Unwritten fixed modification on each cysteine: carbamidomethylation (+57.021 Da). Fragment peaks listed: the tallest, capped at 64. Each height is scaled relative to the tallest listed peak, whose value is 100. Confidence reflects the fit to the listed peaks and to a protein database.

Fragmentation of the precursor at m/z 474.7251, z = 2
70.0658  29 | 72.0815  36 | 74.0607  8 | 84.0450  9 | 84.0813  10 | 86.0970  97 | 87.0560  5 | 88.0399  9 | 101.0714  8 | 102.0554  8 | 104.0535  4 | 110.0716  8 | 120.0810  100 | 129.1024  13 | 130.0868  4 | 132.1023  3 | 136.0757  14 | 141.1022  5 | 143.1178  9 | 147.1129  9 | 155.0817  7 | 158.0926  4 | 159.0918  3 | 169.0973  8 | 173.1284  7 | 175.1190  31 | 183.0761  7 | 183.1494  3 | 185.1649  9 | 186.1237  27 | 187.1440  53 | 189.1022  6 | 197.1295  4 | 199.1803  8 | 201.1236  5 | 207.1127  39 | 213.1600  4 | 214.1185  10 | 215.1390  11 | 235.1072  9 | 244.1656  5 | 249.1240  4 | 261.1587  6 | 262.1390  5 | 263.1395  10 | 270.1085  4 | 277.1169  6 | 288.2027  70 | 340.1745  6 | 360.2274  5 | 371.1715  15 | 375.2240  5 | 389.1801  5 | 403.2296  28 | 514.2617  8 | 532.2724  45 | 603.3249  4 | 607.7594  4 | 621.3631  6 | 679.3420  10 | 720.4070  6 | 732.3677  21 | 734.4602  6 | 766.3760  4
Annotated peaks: 175.1190 y(1) +R | 288.2027 y(2) +I | 403.2296 y(3) +D | 532.2724 y(4) +E | 679.3420 y(5) +F | 340.1745 y(5)^2+ | 766.3760 y(6) +S | 183.0761 b(2) +[-17.0265]-QA | 270.1085 b(3) +S | 158.0926 y(1)-NH3 | 514.2617 y(4)-H2O | 84.0450 a(1) | 155.0817 a(2) | 207.1127 internal-SF-CO | 235.1072 internal-SF | 249.1240 internal-FE-CO | 277.1169 internal-FE | 86.0970 immonium L/I | 88.0399 immonium D | 101.0714 immonium Q | 102.0554 immonium E | 120.0810 immonium F
Proposed peptide: [-17.0265]-QASFEDIR, probability 0.99
Formula: C41H61N11O15 | Mass error: +0.8 ppm | Intensity explained: 55% | Bond coverage: 6 of 7 | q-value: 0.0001 | Precursor neutral mass: 947.436 Da | Order not fixed by the main ion series: Q1-A2

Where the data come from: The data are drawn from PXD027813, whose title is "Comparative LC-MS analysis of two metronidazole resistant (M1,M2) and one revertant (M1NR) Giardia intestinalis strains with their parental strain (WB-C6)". Organism of origin: Giardia lamblia ATCC 50803. The sample: material: trophozoite cells; medium: TYI-S-33; strain: WB-C6; genotype: parental, metronidazole sensitive. The digestion used trypsin. These are HCD spectra acquired on Q Exactive Plus.